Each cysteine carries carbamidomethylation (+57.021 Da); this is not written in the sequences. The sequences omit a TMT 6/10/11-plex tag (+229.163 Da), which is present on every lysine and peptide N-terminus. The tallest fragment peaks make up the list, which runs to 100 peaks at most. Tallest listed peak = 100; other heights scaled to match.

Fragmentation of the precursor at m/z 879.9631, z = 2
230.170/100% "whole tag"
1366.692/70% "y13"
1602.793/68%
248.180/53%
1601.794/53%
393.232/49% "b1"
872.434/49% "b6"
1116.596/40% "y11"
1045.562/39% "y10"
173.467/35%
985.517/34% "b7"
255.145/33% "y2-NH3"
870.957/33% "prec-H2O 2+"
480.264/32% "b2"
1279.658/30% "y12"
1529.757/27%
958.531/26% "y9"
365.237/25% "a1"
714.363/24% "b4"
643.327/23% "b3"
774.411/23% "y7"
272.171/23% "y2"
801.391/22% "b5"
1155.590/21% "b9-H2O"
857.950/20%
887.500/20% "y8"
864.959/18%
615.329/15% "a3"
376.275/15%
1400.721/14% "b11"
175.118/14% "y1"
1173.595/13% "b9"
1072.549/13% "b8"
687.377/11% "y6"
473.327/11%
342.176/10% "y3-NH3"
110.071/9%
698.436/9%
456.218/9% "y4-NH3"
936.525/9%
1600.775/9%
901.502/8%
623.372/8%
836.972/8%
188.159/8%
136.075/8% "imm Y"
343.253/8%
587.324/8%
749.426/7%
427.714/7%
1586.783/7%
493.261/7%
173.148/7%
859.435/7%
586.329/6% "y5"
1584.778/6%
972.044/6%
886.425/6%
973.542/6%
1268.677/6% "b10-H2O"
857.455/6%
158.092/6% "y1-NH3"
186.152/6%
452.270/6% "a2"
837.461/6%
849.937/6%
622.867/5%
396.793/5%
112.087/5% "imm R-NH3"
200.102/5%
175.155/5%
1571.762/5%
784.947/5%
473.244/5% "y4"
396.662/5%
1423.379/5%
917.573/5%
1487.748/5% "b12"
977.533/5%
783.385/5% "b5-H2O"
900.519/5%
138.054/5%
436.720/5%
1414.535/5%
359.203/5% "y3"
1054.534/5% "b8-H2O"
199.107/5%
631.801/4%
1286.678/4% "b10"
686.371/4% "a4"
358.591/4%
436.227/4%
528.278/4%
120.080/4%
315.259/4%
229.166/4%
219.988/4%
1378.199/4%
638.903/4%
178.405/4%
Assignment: YSYASAISTINSPR
Reliability: 0.99
Alternatives: none in contention
Chemical formula: C75[13C]4H124N19[15N]O25 | Mass error: -2.0 ppm | Matched intensity: 60% | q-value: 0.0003 | Source protein: Putative GTP binding protein (CTHT_0012160, G0S131) | Residues: 123-136 | Species: Chaetomium thermophilum

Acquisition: Source organism: Thermochaetoides thermophila. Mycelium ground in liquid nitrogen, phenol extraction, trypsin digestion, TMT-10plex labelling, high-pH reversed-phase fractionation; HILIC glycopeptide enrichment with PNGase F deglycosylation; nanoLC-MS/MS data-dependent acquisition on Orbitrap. Sample details: strain: CGMCC 3.17990; material: mycelium; medium: CCM medium; time: 3 days growth; temperature: 30, 50 and 55 °C mixed in one TMT set; fraction: 8. Digest: trypsin. Which instrument and fragmentation? Q Exactive Plus and HCD.